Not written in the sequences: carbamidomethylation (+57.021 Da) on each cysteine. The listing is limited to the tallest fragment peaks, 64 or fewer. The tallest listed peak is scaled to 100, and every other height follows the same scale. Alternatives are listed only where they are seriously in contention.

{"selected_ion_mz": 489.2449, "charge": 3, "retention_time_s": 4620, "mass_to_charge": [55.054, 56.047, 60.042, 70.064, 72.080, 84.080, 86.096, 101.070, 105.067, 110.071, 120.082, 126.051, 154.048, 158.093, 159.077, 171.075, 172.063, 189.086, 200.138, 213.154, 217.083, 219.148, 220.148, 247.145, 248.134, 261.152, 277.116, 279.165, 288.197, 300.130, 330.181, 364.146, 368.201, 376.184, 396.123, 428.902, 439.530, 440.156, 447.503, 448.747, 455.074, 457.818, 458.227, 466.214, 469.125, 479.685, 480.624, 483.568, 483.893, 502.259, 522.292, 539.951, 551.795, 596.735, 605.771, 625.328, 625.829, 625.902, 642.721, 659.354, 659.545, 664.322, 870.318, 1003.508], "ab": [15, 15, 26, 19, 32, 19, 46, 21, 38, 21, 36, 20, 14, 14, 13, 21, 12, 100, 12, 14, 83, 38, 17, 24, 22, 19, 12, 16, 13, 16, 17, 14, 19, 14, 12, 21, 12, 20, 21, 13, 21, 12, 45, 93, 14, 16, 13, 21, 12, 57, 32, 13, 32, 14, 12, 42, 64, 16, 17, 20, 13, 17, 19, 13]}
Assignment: SEFVASWHSFLR
Confidence: fairly high
Mods: none
Calculated mass: 1464.7150 Da
Mass error: -1.4 ppm
Matched intensity: 39%
Cleavages seen: 4 of 11
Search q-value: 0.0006
Source protein: ABC transporter permease (abcP, I3R3A9)
Stretches of unproven order: S1-E2, A5-W7, H8-R12
What each peak is: 72.080 Imm-V; 86.096 Imm-L/I; 110.071 Imm-H; 120.082 Imm-F; 158.093 y1-NH3; 189.086 a2; 217.083 b2; 330.181 y5++; 364.146 b3; 376.184 internal EFV; 458.227 y7-NH3++; 483.568 precursor-NH3+++; 502.259 y8++; 551.795 y9++; 625.328 y10++; 659.354 y5; 1003.508 y8

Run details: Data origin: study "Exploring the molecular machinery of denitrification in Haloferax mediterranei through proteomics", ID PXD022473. The analysed material came from Haloferax mediterranei ATCC 33500. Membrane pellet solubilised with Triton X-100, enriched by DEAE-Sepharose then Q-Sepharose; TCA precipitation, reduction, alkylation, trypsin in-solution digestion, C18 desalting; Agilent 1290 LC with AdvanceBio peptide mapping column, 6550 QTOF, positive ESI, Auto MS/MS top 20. Sample conditions: strain: R-4 (ATCC 33500); material: membrane fraction (detergent micelles); genotype: wild type; treatment: anaerobic with 50 mM nitrate (denitrifying); time: 6 days anaerobic incubation; medium: 20% salt water with 0.5% yeast extract; extract: Triton X-100 solubilised membrane proteins; method: reversed-phase peptide LC, positive ESI QTOF, Auto MS/MS. Protease for the digest: trypsin. The method of fragmentation was CID.